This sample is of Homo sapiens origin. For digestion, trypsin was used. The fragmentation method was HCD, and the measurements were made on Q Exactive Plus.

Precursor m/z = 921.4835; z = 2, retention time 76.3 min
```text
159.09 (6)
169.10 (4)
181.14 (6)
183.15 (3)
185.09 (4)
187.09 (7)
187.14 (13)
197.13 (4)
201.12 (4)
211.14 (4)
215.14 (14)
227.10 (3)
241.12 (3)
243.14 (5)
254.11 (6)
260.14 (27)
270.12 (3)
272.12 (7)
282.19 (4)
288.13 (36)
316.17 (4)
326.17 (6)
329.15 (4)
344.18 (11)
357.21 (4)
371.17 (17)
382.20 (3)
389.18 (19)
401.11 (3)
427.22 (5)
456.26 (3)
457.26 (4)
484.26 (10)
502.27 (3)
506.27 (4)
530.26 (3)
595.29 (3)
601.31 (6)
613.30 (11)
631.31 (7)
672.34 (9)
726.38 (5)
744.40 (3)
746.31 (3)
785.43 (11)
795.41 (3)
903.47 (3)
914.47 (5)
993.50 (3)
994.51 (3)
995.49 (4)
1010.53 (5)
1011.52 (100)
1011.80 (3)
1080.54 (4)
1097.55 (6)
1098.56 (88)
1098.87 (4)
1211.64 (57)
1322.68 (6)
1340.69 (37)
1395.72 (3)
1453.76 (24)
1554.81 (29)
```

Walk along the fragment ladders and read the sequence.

A precursor at m/z 921.4835 with charge 2+ means a neutral mass of 1840.952 Da.

The y-ion series, read from the C-terminus, with a start of 19.018 (water plus a proton):
y1 181.14: +162.12 = R(+6.02)
y2 282.19: +101.05 = T
y ion 601.31: +319.12 = a gap, left open
y ion 672.34: +71.03 = A
y ion 785.43: +113.09 = L/I
y ion 914.47: +129.04 = E
y ion 1011.52: +97.05 = P
y ion 1098.56: +87.04 = S
y ion 1211.64: +113.08 = L/I
y ion 1340.69: +129.05 = E
y ion 1453.76: +113.07 = L/I
y ion 1554.81: +101.05 = T
From the final y ion to the whole peptide (MH+): 287.15 = a gap that may be M + R (this step gives no order)

b series, N-terminal residue first, counted from a proton (1.007):
b2 288.13: +287.12 = a gap that may be M + R, or T + W (this step gives no order)
b3 389.18: +101.05 = T
b4 502.27: +113.09 = L/I
b5 631.31: +129.04 = E

Sequence with mass gaps: (287.12 Da)TLELSPELA(319.12 Da)TR(+6). Leu and Ile weigh the same, so both are written L.

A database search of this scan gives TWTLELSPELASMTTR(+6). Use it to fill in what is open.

Gap 287.12 -> TW (287.127)
Gap 319.12 -> SMT (319.120)
Total: 1840.934 Da calculated, 1840.952 Da from the precursor.

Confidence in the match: 90%
Fragment matches: 1011.52 is y9+; 1098.56 is y10+; 1211.64 is y11+; 1340.69 is y12+; 288.13 is b2+; 1554.81 is y14+; 260.14 is a2+; 1453.76 is y13+; 389.18 is b3+; 371.17 is b3-H2O+; 215.14 is int. TL; 187.14 is int. TL-CO; 344.18 is int. TLE; 613.30 is b5-H2O+; 785.43 is y7+; 484.26 is b4-H2O+; 672.34 is y6+; 631.31 is b5+; 181.14 is y1+; 601.31 is y5+; 1322.68 is y12-H2O+; 159.09 is imm(W); 326.17 is int. TLE-H2O; 726.38 is b6-H2O+; 243.14 is int. LE; 914.47 is y8+; 427.22 is int. ELSP; 185.09 is int. SP; 201.12 is int. LS; 282.19 is y2+; 197.13 is int. TL-H2O; 506.27 is y9++; 1080.54 is y10-H2O+; 227.10 is int. PE; 502.27 is b4+; 270.12 is b2-H2O+; 530.26 is int. WTLE